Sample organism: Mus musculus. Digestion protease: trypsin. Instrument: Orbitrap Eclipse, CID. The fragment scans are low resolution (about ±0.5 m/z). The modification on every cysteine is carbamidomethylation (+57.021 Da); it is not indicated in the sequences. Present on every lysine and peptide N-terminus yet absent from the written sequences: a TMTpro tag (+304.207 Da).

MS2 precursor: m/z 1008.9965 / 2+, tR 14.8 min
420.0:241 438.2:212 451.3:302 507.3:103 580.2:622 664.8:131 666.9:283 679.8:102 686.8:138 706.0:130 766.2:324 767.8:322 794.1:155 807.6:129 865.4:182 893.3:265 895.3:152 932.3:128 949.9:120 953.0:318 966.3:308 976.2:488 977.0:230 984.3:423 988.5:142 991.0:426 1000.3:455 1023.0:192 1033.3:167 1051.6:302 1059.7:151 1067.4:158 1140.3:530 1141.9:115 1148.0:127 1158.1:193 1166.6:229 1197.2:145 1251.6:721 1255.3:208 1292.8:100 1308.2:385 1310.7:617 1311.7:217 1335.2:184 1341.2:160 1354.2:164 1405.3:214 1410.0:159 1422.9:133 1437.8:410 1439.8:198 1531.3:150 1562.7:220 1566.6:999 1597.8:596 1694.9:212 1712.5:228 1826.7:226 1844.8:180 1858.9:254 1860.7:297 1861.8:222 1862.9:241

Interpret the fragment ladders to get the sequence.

Converting the precursor at m/z 1008.9965 (2+) to neutral mass gives 2015.978 Da.

Stepping through the y ions from the C-terminus, beginning from water plus a proton (19.018):
y1 451.3: +432.3 = K(+304.21)
y2 580.2: +128.9 = E
y ion 766.2: +186.0 = a gap that fits W, or A + D, or E + G, or S + V (order open)
y ion 895.3: +129.1 = E
y ion 966.3: +71.0 = A
y ion 1067.4: +101.1 = T
y ion 1310.7: +243.3 = a gap that fits D + Q, or E + N, or G + W, or R + S (order open)
y ion 1439.8: +129.1 = E
y ion 1597.8: +158.0 = a gap that fits A + S, or G + T (order open)
The gap from the last y ion to the whole peptide (MH+) is 419.2, which corresponds to D with the terminal +304.21

Beginning at a proton (1.007), read the b ions from the N-terminus:
b1 420.0: +419.0 = D with the terminal +304.21
b2 507.3: +87.3 = S
b ion 1051.6: +544.3 = an unresolved gap
b ion 1251.6: +200.0 = a gap that fits A + E, or L/I + S, or T + V (order open)
b ion 1437.8: +186.2 = a gap that fits W, or A + D, or E + G, or S + V (order open)
b ion 1566.6: +128.8 = E
The last b ion falls 432.4 short of MH+ minus water, which corresponds to K(+304.21)

The complement of y 1439.8 lies 70.9 from b 507.3: A

Partial sequence: DSAE[gap 243.3]TAE[gap 186.2]EK.

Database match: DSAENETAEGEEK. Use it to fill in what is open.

243.3 Da is NE, whose residues add up to 243.086.
186.2 Da is GE, whose residues add up to 186.064.
Calculated mass 2015.978 Da; observed 2015.978 Da.

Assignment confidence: 99%
Assigned peaks: 451.3 y1 | 580.2 y2 | 766.2 y4 | 895.3 y5 | 966.3 y6 | 1067.4 y7 | 1310.7 y9 | 1439.8 y10 | 1597.8 y12 | 420.0 b1 | 507.3 b2 | 1051.6 b7 | 1251.6 b9 | 1437.8 b11 | 1566.6 b12 | 932.3 b6-H2O | 1000.3 prec-H2O²⁺ | 1311.7 y9 isotope